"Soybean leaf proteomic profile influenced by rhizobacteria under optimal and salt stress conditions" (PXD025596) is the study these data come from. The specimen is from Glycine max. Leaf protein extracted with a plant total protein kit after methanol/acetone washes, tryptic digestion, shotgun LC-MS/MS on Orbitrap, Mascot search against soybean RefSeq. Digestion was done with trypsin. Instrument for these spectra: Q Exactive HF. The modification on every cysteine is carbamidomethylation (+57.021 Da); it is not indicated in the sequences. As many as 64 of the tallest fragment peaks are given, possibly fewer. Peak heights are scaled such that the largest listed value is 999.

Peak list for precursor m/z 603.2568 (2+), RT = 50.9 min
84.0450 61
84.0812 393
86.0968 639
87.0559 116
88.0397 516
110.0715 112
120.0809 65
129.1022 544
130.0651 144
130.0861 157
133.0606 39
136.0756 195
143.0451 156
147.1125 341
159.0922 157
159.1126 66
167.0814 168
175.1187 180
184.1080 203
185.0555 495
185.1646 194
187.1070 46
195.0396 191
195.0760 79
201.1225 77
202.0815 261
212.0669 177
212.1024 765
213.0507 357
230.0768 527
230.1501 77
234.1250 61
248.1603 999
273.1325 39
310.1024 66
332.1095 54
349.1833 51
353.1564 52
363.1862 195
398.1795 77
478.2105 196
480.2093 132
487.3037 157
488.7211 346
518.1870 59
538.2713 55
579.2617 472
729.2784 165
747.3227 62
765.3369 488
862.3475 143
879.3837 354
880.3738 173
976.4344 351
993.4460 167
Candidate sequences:
#1 DNPNWTDDTK (firm)
PTMs: none | Precursor error: -0.5 ppm | Explained intensity: 69% | Bonds covered: 8 of 9 | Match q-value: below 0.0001 | Source protein: Lipoxygenase (LOX9, I1KH67) | Protein positions: 795-804 | Species: Glycine max | Measured neutral mass: 1204.499 Da | Order taken from the database: D1-N2
Fragment matches: {"imm K-NH3": 84.0812, "imm N": 87.0559, "a1": 88.0397, "y1-H2O": 129.1022, "y1-NH3": 130.0861, "y1": 147.1125, "imm W": 159.0922, "internal-NP-CO": 184.1080, "a2": 202.0815, "b2-H2O": 212.0669, "internal-NP": 212.1024, "b2-NH3": 213.0507, "b2": 230.0768, "y2-H2O": 230.1501, "y2": 248.1603, "b3-NH3": 310.1024, "internal-TDD": 332.1095, "y3": 363.1862, "internal-PNW": 398.1795, "y4": 478.2105, "y8-NH3^2": 480.2093, "y8^2": 488.7211, "internal-WTDD": 518.1870, "y5": 579.2617, "internal-PNWTDD": 729.2784, "y6-H2O": 747.3227, "y6": 765.3369, "y7": 879.3837, "y8": 976.4344}